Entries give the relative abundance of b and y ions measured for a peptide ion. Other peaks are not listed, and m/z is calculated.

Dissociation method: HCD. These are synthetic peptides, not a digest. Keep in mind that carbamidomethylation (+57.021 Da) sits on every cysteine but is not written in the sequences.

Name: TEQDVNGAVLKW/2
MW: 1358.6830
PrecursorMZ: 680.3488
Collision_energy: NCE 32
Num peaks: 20
205.097 22 y1
231.098 84 b2
333.192 100 y2
359.156 18 b3
446.276 45 y3
474.183 39 b4
545.345 25 y4
565.304 5 y10^2+
573.251 11 b5
616.382 7 y5
673.403 26 y6
687.294 3 b6
744.316 5 b7
787.446 50 y7
815.353 8 b8
886.515 25 y8
914.421 5 b9
1001.541 44 y9
1027.505 3 b10
1129.600 34 y10

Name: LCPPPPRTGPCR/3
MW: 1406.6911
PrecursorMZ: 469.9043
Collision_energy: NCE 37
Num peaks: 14
175.119 11 y1
274.122 11 b2
373.690 1 y6^2+
422.216 11 y7^2+
432.202 2 y3
470.743 54 y8^2+
489.224 4 y4
519.269 100 y9^2+
567.795 96 y10^2+
590.271 6 y5
647.811 3 y11^2+
843.425 2 y7
940.478 6 y8
1037.531 2 y9

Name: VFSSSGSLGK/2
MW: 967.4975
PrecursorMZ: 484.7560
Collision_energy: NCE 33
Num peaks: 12
147.113 11 y1
204.134 13 y2
247.144 17 b2
317.218 14 y3
334.176 2 b3
404.250 9 y4
435.222 1 y9^2+
461.272 8 y5
548.304 18 y6
635.336 25 y7
722.368 100 y8
869.436 25 y9

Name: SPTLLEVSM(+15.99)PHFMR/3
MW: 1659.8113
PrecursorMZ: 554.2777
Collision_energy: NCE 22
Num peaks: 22
175.119 1 y1
185.092 12 b2
286.140 9 b3
306.159 2 y2
344.173 4 y5^2+
399.224 15 b4
417.691 5 y6^2+
453.228 2 y3
461.207 13 y7^2+
510.741 21 y8^2+
512.308 12 b5
575.263 57 y9^2+
631.805 100 y10^2+
641.350 4 b6
687.340 12 y5
688.347 31 y11^2+
738.871 33 y12^2+
740.419 3 b7
827.451 1 b8
921.407 4 y7
1020.475 2 y8
1149.518 1 y9

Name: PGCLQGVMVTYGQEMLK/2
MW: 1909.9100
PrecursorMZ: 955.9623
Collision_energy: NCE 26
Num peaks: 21
147.113 9 y1
260.197 9 y2
315.112 51 b3
391.237 11 y3
428.196 43 b4
520.280 7 y4
556.255 72 b5
613.276 11 b6
705.360 42 y6
712.345 85 b7
843.385 36 b8
868.423 36 y7
942.454 61 b9
969.471 100 y8
1043.501 12 b10
1068.539 43 y9
1199.580 96 y10
1298.648 10 y11
1355.670 92 y12
1483.728 34 y13
1520.687 9 b14

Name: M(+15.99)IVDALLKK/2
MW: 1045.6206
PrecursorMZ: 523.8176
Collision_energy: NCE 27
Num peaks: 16
147.113 17 y1
261.127 38 b2
275.208 12 y2
360.195 21 b3
388.292 6 y3
393.758 4 y7^2+
450.300 1 y8^2+
475.222 10 b4
501.376 4 y4
546.259 4 b5
572.413 20 y5
659.343 8 b6
687.440 40 y6
772.427 5 b7
786.508 100 y7
899.592 8 y8

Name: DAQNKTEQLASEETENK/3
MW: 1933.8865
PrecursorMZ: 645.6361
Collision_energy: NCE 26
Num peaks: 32
147.113 3 y1
187.071 12 b2
261.156 10 y2
315.130 6 b3
375.169 2 y6^2+
390.198 5 y3
394.183 4 b7^2+
418.685 6 y7^2+
429.173 4 b4
454.204 6 y8^2+
458.212 35 b8^2+
491.246 13 y4
510.746 3 y9^2+
514.754 31 b9^2+
550.273 13 b10^2+
557.268 5 b5
574.775 1 y10^2+
593.789 4 b11^2+
620.289 21 y5
658.315 5 b6
749.331 23 y6
753.868 3 y13^2+
787.358 15 b7
810.889 16 y14^2+
836.363 100 y7
874.919 9 y15^2+
907.400 69 y8
915.417 55 b8
1020.484 16 y9
1028.501 8 b9
1099.538 4 b10
1148.543 1 y10

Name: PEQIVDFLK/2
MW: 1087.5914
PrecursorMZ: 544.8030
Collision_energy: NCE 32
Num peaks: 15
147.113 56 y1
227.103 100 b2
260.197 23 y2
355.161 80 b3
407.265 42 y3
468.245 25 b4
522.292 36 y4
567.314 9 b5
621.361 55 y5
682.341 25 b6
734.445 54 y6
829.409 10 b7
862.503 69 y7
942.493 2 b8
991.546 67 y8